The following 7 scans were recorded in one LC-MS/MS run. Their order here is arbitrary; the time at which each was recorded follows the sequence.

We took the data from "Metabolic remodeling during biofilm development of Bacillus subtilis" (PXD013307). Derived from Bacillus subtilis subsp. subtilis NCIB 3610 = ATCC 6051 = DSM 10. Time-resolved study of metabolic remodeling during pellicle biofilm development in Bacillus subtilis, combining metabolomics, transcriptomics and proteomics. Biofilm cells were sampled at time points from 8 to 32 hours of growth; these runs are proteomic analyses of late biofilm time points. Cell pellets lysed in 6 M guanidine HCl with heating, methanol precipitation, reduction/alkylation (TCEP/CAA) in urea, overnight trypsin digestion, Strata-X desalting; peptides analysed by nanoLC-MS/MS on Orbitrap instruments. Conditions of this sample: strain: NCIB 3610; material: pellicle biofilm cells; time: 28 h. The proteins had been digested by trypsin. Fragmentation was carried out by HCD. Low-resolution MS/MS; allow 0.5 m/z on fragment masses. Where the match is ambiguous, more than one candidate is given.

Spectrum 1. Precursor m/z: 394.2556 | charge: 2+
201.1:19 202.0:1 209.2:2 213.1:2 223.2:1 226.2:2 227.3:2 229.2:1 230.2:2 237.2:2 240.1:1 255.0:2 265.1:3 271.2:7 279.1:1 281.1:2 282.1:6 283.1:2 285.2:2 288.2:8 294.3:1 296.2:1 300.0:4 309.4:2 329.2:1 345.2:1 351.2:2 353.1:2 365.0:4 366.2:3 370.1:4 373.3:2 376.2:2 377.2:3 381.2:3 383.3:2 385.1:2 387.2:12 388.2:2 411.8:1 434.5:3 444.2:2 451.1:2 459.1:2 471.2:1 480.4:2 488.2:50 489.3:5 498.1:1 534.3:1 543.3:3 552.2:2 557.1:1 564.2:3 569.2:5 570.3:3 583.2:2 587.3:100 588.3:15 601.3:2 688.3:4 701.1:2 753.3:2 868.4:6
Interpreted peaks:
288.2: y2
387.2: y3
488.2: y4
587.3: y5
201.1: b2
300.0: b3
271.2: y2-NH3
370.1: y3-NH3
282.1: b3-H2O
388.2: y3 13C
489.3: y4 13C
588.3: y5 13C
First choice: SIVTVIR
Assignment confidence: very strong, 98%
Lower-ranked matches: none close
Eluted at 33.1 min

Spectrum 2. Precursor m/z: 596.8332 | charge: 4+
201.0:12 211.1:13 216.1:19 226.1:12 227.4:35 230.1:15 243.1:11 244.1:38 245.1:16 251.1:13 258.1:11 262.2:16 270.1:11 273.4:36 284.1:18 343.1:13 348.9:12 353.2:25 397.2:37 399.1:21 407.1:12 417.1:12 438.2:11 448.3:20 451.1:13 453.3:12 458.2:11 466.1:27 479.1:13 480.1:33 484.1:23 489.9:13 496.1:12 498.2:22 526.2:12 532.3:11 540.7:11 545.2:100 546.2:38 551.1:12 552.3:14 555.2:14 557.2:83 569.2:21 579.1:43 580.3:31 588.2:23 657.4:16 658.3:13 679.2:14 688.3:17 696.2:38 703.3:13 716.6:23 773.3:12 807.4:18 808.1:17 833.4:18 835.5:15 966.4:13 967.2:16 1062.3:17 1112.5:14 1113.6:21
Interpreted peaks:
262.2: y2
448.3: y4
545.2: y5
273.4: y5++
808.1: y15++
230.1: b2
557.2: b5
679.2: b12++
807.4: b15++
1062.3: b20++
546.2: y5 13C
First choice: KTVIDVNFDKPVISGLIPGEDK
Assignment confidence: very strong, 99%
Lower-ranked matches: none close
Eluted at 49.9 min

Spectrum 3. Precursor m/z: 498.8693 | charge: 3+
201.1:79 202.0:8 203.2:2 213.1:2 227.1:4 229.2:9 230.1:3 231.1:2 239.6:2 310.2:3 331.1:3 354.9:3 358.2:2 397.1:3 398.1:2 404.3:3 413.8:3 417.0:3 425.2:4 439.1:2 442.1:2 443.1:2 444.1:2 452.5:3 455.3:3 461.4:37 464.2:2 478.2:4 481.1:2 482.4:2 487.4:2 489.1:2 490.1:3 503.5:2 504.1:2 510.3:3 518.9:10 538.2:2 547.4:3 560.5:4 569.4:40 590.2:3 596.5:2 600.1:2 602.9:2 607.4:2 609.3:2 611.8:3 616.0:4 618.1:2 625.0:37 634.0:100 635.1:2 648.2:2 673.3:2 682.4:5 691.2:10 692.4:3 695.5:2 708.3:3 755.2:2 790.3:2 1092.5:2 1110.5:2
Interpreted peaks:
227.1: y2
358.2: y3
489.1: y4
618.1: y5
755.2: y6
413.8: y7++
596.5: y10++
625.0: y11++
682.4: y12++
569.4: b10++
461.4: y8-H2O++
518.9: y9-H2O++
229.2: b2-H2O
First choice: MDGHDIAHEMMAH
Assignment confidence: very strong, 99%
Lower-ranked matches: none close
Eluted at 29.2 min

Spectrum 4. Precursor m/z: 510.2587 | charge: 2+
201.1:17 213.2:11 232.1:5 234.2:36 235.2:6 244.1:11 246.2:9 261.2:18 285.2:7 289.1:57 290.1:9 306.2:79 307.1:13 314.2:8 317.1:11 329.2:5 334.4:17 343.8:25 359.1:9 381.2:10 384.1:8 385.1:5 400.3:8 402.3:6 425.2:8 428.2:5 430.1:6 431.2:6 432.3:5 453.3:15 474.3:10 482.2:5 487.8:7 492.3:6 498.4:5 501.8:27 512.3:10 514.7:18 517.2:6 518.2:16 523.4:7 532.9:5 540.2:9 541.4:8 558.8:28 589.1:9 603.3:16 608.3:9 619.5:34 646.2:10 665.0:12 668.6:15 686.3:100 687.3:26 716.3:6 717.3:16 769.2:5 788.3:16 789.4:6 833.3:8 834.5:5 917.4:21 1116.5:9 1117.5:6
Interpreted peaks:
234.2: y2
381.2: y3
518.2: y4
589.1: y5
686.3: y6
343.8: y6++
833.3: y7
431.2: b3
306.2: a2
687.3: y6 13C
834.5: y7 13C
First choice: WFPAHFSK
Assignment confidence: very strong, 99%
Lower-ranked matches: none close
Eluted at 32.5 min

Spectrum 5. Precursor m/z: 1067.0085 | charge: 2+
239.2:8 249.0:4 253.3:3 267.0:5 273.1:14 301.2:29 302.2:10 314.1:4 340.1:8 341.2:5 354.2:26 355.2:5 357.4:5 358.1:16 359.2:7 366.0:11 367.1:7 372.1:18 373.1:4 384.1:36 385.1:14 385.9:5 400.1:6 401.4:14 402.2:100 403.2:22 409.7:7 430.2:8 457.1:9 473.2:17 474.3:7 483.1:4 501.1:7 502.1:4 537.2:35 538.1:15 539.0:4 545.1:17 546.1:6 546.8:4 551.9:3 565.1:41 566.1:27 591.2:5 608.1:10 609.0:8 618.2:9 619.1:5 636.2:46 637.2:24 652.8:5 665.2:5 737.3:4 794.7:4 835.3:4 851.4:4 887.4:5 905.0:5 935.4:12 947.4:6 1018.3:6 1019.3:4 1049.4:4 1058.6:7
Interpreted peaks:
545.1: y5
947.4: y8
1018.3: y9
935.4: y17++
402.2: b3
565.1: b4
636.2: b5
384.1: b3-H2O
618.2: b5-H2O
887.4: b8-H2O
537.2: a4
608.1: a5
403.2: b3 13C
546.1: y5 13C
637.2: b5 13C
1019.3: y9 13C
First choice: YTHYAPTAPLAIC(cam)EGSPER
Assignment confidence: very strong, 99%
Lower-ranked matches: none close
Eluted at 35.6 min

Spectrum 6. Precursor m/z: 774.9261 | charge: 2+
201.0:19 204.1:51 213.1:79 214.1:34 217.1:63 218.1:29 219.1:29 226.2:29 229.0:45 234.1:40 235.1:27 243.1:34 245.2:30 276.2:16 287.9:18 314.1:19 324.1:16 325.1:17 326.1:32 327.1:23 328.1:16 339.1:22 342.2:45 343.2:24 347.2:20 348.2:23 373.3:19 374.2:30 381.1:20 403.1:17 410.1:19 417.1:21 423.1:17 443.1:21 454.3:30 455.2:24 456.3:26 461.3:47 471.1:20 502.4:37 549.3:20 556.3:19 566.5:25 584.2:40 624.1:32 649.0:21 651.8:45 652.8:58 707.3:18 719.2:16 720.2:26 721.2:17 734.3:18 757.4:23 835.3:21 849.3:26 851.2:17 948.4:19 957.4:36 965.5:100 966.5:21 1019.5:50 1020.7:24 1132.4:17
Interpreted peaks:
204.1: y2
374.2: y4
461.3: y5
965.5: y9
243.1: b2
342.2: b3
471.1: b4
584.2: b5
226.2: b2-NH3
324.1: b3-H2O
325.1: b3-NH3
454.3: b4-NH3
556.3: a5
966.5: y9 13C
First choice: KNVELPMIYSGIGK
Assignment confidence: very strong, 99%
Lower-ranked matches: none close
Eluted at 42.6 min

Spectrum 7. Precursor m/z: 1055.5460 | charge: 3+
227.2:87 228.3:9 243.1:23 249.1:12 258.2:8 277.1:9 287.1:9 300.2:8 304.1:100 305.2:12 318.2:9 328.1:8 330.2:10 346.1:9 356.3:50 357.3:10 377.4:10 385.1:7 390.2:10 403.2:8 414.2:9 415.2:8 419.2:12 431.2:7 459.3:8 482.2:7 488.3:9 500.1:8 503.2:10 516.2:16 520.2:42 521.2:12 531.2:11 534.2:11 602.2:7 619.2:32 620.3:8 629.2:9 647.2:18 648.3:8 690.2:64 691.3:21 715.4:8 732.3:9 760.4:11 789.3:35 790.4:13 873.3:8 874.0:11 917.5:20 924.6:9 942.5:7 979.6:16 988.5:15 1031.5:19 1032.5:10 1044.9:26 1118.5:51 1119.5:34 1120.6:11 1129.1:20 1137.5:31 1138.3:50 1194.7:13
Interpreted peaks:
304.1: y2
419.2: y3
520.2: y4
619.2: y5
690.2: y6
789.3: y7
917.5: y8
459.3: y8++
1031.5: y9
516.2: y9++
1118.5: y10
988.5: y18++
1137.5: y21++
227.2: b2
356.3: b3
503.2: b4
760.4: b7
287.1: y2-NH3
602.2: y5-NH3
629.2: b6-H2O
328.1: a3
357.3: b3 13C
521.2: y4 13C
620.3: y5 13C
691.3: y6 13C
790.4: y7 13C
1032.5: y9 13C
1119.5: y10 13C
First choice: LLEFSGLMGELQTGKLDTISNQVAVTDER
Assignment confidence: very strong, 99%
Lower-ranked matches: none close
Eluted at 58.8 min